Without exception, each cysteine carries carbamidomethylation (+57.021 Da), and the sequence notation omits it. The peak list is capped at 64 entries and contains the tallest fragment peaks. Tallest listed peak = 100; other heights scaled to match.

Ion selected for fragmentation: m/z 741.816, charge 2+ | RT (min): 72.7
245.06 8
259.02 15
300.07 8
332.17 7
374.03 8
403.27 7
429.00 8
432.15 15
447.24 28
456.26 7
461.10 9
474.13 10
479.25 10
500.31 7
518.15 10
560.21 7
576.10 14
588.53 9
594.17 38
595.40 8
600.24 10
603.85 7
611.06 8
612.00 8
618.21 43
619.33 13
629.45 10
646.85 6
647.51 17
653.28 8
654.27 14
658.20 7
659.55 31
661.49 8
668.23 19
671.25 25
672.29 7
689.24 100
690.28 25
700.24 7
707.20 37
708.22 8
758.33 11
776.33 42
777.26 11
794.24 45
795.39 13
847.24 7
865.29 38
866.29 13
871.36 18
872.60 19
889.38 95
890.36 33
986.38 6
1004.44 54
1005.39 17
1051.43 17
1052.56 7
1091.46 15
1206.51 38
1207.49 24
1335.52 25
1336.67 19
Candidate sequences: {"SKTDWASLDSDEE": "very strong, 99%"}
Molecular formula: C61H91N15O28 | Calculated monoisotopic mass: 1481.6158 Da | Explained intensity: 78% | Cleavages seen: 9 of 12 | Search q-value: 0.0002 | From protein: ATP-dependent RNA helicase dbp5 (dbp5, Q09747) | Location: 9-21 | Taxon: Schizosaccharomyces pombe
Ion assignments:
479.25: y4
594.17: y5
707.20: y6
794.24: y7
865.29: y8
1051.43: y9
432.15: b4
618.21: b5
689.24: b6
776.33: b7
889.38: b8
1004.44: b9
1091.46: b10
1206.51: b11
603.85: b11++
1335.52: b12
668.23: b12++
259.02: y2-H2O
374.03: y3-H2O
461.10: y4-H2O
576.10: y5-H2O
847.24: y8-H2O
300.07: b3-NH3
600.24: b5-H2O
671.25: b6-H2O
758.33: b7-H2O
871.36: b8-H2O
986.38: b9-H2O
619.33: b5 iso1
690.28: b6 iso1
708.22: y6 iso1
777.26: b7 iso1
795.39: y7 iso1
866.29: y8 iso1
890.36: b8 iso1
1005.39: b9 iso1
1052.56: y9 iso1
1207.49: b11 iso1
1336.67: b12 iso1

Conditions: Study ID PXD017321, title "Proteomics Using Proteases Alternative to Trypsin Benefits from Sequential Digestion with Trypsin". Source organism: Schizosaccharomyces pombe OY26. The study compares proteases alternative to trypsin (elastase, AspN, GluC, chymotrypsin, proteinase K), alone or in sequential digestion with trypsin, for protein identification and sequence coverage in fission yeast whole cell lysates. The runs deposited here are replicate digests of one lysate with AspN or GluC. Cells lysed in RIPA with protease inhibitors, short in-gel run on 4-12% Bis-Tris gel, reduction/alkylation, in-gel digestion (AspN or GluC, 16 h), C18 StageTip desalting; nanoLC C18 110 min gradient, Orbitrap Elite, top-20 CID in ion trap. Sample details: strain: oy26; material: whole cell lysate; extract: in-gel digest with GluC. The protein sample was treated with Glu-C for digestion. For these measurements the instrument was LTQ Orbitrap Elite and fragmentation was done by CID. Fragment m/z values are accurate only to about 0.5.